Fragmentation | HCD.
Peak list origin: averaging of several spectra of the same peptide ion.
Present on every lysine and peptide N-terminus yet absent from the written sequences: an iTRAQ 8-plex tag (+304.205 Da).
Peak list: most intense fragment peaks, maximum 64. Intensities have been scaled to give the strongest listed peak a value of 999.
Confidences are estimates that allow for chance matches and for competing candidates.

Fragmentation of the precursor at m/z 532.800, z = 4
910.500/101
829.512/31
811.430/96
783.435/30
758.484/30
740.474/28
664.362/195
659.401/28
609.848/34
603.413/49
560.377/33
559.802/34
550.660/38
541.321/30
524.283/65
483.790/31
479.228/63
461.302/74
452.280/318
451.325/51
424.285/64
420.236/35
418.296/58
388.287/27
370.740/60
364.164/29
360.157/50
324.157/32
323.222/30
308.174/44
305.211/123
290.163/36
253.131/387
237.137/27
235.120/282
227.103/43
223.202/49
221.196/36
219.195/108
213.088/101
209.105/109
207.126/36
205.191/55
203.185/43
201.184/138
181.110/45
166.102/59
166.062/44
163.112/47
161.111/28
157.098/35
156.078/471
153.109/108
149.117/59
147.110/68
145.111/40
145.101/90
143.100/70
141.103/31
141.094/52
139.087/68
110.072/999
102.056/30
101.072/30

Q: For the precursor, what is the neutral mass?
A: The expression (m/z − 1.00728) × 4 evaluates to 2127.171 Da.

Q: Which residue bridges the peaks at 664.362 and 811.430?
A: It works out to 147.068, which fits phenylalanine (F) (residue mass 147.068).

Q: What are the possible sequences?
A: FPDFVHAVKPEPH (prob. 0.99)

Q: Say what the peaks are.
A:
102.056: Imm-E
110.072: Imm-H
156.078: y1
181.110: int(HA-CO)
209.105: int(HA)
213.088: int(PD)
227.103: int(PE)
235.120: y2-H2O
237.137: int(VH)
253.131: y2
305.211: whole tag
308.174: int(VHA)
324.157: int(PEP)
360.157: int(PDF)
364.164: y3-H2O
424.285: a1
452.280: b1
479.228: y4
524.283: b6++
541.321: y7++
550.660: b9+++
559.802: b7++
603.413: int(AVK)
609.848: y8++
659.401: int(KPE)
664.362: b3
740.474: int(HAVK)
758.484: int(VKPE)
783.435: a4
811.430: b4
910.500: b5

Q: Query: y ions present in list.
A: y1, y2, y4, y7 and y8.

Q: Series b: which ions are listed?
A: b1, b3, b4, b5, b6, b7 and b9.

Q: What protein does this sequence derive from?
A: Catalase HPII (katE, P21179), residues 214 to 226.